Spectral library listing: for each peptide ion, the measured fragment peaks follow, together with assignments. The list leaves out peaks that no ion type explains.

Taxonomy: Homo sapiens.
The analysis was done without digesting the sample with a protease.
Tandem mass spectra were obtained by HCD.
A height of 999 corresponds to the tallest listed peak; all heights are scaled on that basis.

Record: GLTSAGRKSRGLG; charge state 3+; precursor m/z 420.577
143.12 538 a2
161.09 43 internal TS-CO
171.11 117 b2
189.09 28 internal TS
415.75 45 y8(2+)
442.76 43 y9-NH3(2+)
451.27 113 y9(2+)
485.78 37 y10-H2O(2+)
486.27 116 y10-NH3(2+)
489.28 41 y5
494.79 434 y10(2+)
536.30 65 b11(2+)
536.80 129 y11-NH3(2+)
545.31 999 y11(2+)
617.37 53 y6
813.47 63 y8-NH3
884.50 57 y9-NH3
Estimated confidence: confident